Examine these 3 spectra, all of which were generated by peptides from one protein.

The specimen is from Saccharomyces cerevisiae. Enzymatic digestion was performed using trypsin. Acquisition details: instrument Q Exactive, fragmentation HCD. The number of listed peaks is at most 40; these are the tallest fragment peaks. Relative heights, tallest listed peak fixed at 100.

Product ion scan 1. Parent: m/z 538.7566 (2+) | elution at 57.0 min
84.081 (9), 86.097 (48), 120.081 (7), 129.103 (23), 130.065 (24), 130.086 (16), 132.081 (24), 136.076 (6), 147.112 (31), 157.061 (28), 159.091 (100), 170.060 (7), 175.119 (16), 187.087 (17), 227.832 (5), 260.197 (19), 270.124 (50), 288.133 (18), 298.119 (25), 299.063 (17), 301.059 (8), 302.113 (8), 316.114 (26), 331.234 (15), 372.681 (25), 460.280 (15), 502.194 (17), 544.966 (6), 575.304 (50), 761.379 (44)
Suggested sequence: EWWDEALK
Confidence in the match: high, 99%
Other contenders: n/a
Annotation:
* 84.081 = imm K-NH3
* 86.097 = imm L/I
* 129.103 = y1-H2O
* 130.086 = y1-NH3
* 147.112 = y1
* 159.091 = imm W
* 260.197 = y2
* 288.133 = a2
* 298.119 = b2-H2O
* 302.113 = internal WD
* 316.114 = internal DEA
* 331.234 = y3
* 372.681 = y6-NH3^2+
* 460.280 = y4
* 502.194 = internal WDEA
* 575.304 = y5
* 761.379 = y6

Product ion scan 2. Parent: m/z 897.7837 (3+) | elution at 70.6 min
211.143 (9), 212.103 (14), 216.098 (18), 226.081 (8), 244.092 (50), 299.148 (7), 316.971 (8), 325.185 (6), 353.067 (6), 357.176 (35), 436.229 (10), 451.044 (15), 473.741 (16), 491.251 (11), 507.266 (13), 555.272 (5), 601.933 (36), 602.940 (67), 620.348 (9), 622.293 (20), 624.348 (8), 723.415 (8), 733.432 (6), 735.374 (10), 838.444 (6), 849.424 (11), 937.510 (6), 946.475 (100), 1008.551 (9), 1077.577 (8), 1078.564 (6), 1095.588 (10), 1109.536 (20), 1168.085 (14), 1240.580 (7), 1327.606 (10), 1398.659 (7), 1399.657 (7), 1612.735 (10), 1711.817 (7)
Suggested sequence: NELPLIYHVDVASMYPNIMTTNR
Confidence in the match: high, 99%
Other contenders: n/a
Annotation:
* 211.143 = internal LP
* 212.103 = internal PN
* 216.098 = a2
* 226.081 = b2-H2O
* 244.092 = b2
* 325.185 = internal PNI
* 357.176 = b3
* 473.741 = y8^2+
* 491.251 = y4
* 555.272 = y9^2+
* 622.293 = y5
* 624.348 = internal PLIYH
* 723.415 = internal PLIYHV
* 735.374 = y6
* 849.424 = y7
* 946.475 = y8
* 1109.536 = y9
* 1168.085 = y20^2+
* 1240.580 = y10
* 1327.606 = y11
* 1398.659 = y12
* 1399.657 = y12 iso1
* 1612.735 = y14
* 1711.817 = y15

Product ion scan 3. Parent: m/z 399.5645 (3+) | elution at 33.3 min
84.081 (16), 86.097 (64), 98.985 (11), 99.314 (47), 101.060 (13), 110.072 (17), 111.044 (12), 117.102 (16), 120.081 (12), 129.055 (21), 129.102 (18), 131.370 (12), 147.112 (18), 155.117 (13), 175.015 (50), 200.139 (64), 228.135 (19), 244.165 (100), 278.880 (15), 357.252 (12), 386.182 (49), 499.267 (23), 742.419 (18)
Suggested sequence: VQNITFHIPK
Confidence in the match: high, 99%
Other contenders: n/a
Annotation:
* 84.081 = imm K-NH3
* 86.097 = imm L/I
* 110.072 = imm H
* 120.081 = imm F
* 129.102 = y1-H2O
* 147.112 = y1
* 200.139 = a2
* 228.135 = b2
* 244.165 = y2
* 357.252 = y3
* 386.182 = internal TFH
* 499.267 = internal ITFH
* 742.419 = y6

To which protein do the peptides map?
DNA polymerase epsilon catalytic subunit A (POL2, P21951).